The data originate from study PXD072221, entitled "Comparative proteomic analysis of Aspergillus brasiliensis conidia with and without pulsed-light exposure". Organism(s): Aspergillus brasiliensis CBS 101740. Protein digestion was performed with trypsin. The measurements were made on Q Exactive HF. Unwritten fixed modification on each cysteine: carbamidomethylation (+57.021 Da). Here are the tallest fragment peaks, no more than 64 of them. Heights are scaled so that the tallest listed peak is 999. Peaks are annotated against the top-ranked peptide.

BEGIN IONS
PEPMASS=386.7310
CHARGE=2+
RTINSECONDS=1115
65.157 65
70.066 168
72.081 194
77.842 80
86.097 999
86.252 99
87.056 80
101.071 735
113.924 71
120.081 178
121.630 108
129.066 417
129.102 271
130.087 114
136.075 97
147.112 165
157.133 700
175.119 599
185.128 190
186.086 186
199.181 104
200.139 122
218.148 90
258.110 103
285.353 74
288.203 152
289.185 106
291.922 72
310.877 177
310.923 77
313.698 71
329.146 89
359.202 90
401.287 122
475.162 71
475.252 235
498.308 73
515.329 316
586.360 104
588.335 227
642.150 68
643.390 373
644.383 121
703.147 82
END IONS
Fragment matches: y1 = 147.112 | y2 = 218.148 | y3 = 289.185 | y5 = 475.252 | y6 = 588.335 | b2 = 185.128 | y1-18 = 129.102 | y1-17 = 130.087 | y2-18 = 200.139 | a2 = 157.133 | internal-ADA = 258.110 | internal-ADAA = 329.146 | imm(L/I) = 86.097
Candidates:
  ALIADAAK, probability 0.98
Modified residues: none | Molecular formula: C34H61N9O11 | Calculated mass: 771.4491 Da | Explained intensity: 39% | Cleavages seen: 5 of 7 | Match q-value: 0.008 | Source protein: Rieske domain-containing protein (ASPBRDRAFT_200894, A0A1L9U4J5) | Organism: Aspergillus brasiliensis
Looks chimeric with: GAGANILR, 2+, precursor 386.23. Ions: b2 = 129.066 | y1 = 175.119 | b3 = 186.086 | y2 = 288.203 | y3 = 401.287 | y4 = 515.329 | y6 = 643.390